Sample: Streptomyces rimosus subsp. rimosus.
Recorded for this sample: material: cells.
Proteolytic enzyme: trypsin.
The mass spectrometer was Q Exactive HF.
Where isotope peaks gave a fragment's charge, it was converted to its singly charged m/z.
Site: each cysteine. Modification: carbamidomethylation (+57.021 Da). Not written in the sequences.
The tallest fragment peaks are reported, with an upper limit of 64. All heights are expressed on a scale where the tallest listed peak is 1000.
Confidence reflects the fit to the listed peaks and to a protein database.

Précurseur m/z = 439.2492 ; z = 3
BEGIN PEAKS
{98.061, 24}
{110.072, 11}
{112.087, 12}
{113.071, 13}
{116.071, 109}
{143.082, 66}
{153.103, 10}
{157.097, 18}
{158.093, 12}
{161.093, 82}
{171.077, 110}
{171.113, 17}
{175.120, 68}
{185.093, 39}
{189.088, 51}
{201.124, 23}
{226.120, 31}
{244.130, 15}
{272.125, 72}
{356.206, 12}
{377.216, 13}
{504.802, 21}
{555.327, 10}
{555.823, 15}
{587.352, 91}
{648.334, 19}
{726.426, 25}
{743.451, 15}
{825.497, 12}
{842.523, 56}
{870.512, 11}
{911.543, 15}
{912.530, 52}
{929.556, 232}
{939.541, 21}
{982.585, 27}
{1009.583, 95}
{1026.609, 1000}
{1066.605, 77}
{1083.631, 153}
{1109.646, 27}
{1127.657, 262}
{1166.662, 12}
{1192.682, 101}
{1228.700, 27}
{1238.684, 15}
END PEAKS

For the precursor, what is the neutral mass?
Take the m/z, subtract 1.00728, multiply what remains by 3, and you get 1314.726 Da.

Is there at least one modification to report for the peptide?
Modifications to report: none.

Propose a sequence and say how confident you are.
STTPSVRPLTTR - confident, 99%

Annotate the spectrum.
112.087 (immonium R-NH3); 157.097 (int PS-CO); 158.093 (y1-NH3+); 161.093 (a2+); 171.077 (b2-H2O+); 175.120 (y1+); 185.093 (int PS); 189.088 (b2+); 272.125 (b3-H2O+); 377.216 (y3+); 504.802 (y9-H2O++); 555.327 (y10-H2O++); 555.823 (y10-NH3++); 587.352 (y5+); 726.426 (y6-NH3+); 743.451 (y6+); 825.497 (y7-NH3+); 842.523 (y7+); 911.543 (y8-H2O+); 912.530 (y8-NH3+); 929.556 (y8+); 1009.583 (y9-NH3+); 1026.609 (y9+); 1109.646 (y10-H2O+); 1127.657 (y10+); 1228.700 (y11+)

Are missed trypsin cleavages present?
No, none.

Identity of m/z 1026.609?
Ion y9+ is the peak at m/z 1026.609: the last 9 residues (PSVRPLTTR), charge 1+.

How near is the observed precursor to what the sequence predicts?
With a calculated m/z of 439.2491, the error comes to +0.2 ppm.